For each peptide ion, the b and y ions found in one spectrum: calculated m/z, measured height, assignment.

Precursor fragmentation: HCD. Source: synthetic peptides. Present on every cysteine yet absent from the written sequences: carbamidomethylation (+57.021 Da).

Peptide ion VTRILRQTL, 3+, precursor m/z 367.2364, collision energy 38
```text
132.102 999 y1
500.817 955 y8^2+
370.250 838 b6^2+
630.393 808 y5
743.477 661 y6
517.309 514 y4
357.224 323 b3
434.280 235 b7^2+
583.393 191 b5
233.150 162 y2
201.123 118 b2
450.293 118 y7^2+
470.309 118 b4
```

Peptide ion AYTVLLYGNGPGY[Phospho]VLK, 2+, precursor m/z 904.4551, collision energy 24
```text
1147.518 999 y10
984.455 949 y9
1260.602 569 y11
1373.687 340 y12
661.392 290 b6
548.308 280 b5
813.391 270 y7
927.434 190 y8
435.224 180 b4
336.155 160 b3
359.265 140 y3
756.369 130 y6
824.455 120 b7
147.113 90 y1
260.197 90 y2
687.347 70 y12^2+
1052.541 70 b10
1449.645 60 b13
235.108 50 b2
736.881 30 y13^2+
881.477 30 b8
995.520 30 b9
1472.755 30 y13
630.805 20 y11^2+
787.405 20 y14^2+
1548.713 20 b14
```

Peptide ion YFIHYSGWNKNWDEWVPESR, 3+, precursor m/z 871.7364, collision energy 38
```text
488.246 999 y4
262.151 559 y2
902.437 420 y7
773.394 340 y6
311.139 310 b2
1017.464 280 y8
587.315 270 y5
1203.543 240 y9
175.119 180 y1
561.282 170 b4
1317.586 130 y10
724.345 80 b5
811.377 50 b6
391.194 40 y3
868.399 40 b7
873.405 40 y13^2+
1168.521 40 b9
424.223 30 b3
1054.478 30 b8
1445.681 30 y11
856.386 10 b13^2+
```

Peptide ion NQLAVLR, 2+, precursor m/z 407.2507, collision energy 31
```text
458.309 999 y4
571.393 849 y5
243.109 320 b2
387.271 310 y3
175.119 240 y1
288.203 220 y2
356.193 70 b3
699.451 30 y6
```

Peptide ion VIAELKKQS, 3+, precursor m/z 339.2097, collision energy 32
```text
362.203 999 y3
490.298 856 y4
402.235 765 y7^2+
603.382 610 y5
803.462 558 y7
732.425 389 y6
302.195 376 y5^2+
234.108 298 y2
106.050 208 y1
213.160 182 b2
458.777 130 y8^2+
366.716 117 y6^2+
```

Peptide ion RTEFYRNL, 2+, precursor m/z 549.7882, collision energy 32
```text
427.219 999 b6^2+
534.267 701 b4
697.330 701 b5
942.468 654 y7
484.241 606 b7^2+
712.378 511 y5
387.199 500 b3
841.420 357 y6
246.145 143 y2
132.102 95 y1
565.309 95 y4
258.156 83 b2
471.738 36 y7^2+
402.246 24 y3
```

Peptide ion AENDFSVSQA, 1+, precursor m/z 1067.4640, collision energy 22
```text
763.326 999 b7
978.416 683 b9
850.358 505 b8
664.257 452 b6
491.246 368 y5
577.225 358 b5
867.384 252 y8
638.314 147 y6
430.157 126 b4
305.146 116 y3
404.214 74 y4
753.341 63 y7
218.114 42 y2
315.130 42 b3
201.087 21 b2
```

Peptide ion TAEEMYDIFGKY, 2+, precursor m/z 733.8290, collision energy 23
```text
173.092 999 b2
905.440 869 y7
514.266 849 y4
1294.566 839 y10
367.198 749 y3
1036.481 699 y8
1165.523 649 y9
742.377 480 y6
431.177 470 b4
302.135 460 b3
647.787 320 y10^2+
953.392 310 b8
562.218 260 b5
627.350 230 y5
1100.460 220 b9
840.308 210 b7
182.081 180 y1
310.176 160 y2
643.292 110 b11^2+
1157.482 100 b10
1365.603 70 y11
683.305 60 y11^2+
1285.577 50 b11
518.744 40 y8^2+
583.265 10 y9^2+
```

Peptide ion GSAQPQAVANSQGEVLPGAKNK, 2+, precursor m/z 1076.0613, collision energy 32
```text
614.362 999 y6
1412.749 280 y14
727.446 230 y7
904.487 220 y18^2+
1341.712 110 y13
1807.966 110 y18
261.156 100 y2
1511.818 100 y15
1012.579 90 y10
389.251 80 y3
640.305 80 b7
739.373 80 b8
826.515 80 y8
1227.669 80 y12
1582.855 80 y16
344.156 60 b4
216.098 50 b3
517.309 40 y5
145.061 30 b2
569.268 30 b6
955.557 30 y9
1140.637 30 y11
```

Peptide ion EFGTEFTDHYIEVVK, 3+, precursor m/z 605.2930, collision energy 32
```text
625.824 999 y10^2+
769.380 779 y13^2+
147.113 649 y1
690.346 559 y11^2+
552.290 470 y9^2+
246.181 450 y2
444.253 270 y7^2+
750.440 250 y6
740.870 190 y12^2+
474.292 180 y4
587.376 180 y5
345.250 170 y3
501.766 160 y8^2+
887.499 140 y7
1103.573 140 y9
277.118 130 b2
1002.525 130 y8
1250.642 60 y10
842.914 50 y14^2+
435.187 30 b4
```

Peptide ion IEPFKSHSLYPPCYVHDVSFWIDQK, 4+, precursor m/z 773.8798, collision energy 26
```text
243.134 999 b2
945.946 702 y15^2+
950.795 297 y23^3+
275.171 270 y2
630.966 270 y15^3+
1027.477 162 y16^2+
147.113 135 y1
637.812 135 y10^2+
897.419 135 y14^2+
923.462 135 y7
1022.531 135 y8
926.473 108 b8
1137.557 108 y9
390.198 81 y3
503.282 81 y4
689.362 81 y5
836.430 81 y6
1202.620 81 b10
601.814 54 b10^2+
1127.536 54 y18^2+
1239.581 54 y20^2+
1274.616 54 y10
463.740 27 b8^2+
690.996 27 b17^3+
839.441 27 b7
918.444 27 y22^3+
```

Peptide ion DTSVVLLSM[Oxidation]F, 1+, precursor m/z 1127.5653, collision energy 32
```text
502.251 999 b5
403.182 895 b4
400.154 407 y3
615.335 372 b6
313.122 360 y2
304.114 174 b3
513.238 128 y4
217.082 105 b2
626.322 81 y5
728.419 46 b7
725.390 23 y6
815.451 23 b8
```

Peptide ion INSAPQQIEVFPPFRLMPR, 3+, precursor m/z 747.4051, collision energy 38
```text
928.006 999 y15^2+
175.119 618 y1
228.134 438 b2
815.450 337 y13^2+
694.879 314 y11^2+
315.166 292 b3
751.421 281 y12^2+
630.358 202 y10^2+
507.289 191 y8^2+
919.502 191 b16^2+
1007.041 168 y17^2+
1013.571 135 y8
272.172 123 y2
580.823 123 y9^2+
879.480 123 y14^2+
963.525 67 y16^2+
516.296 56 y4
```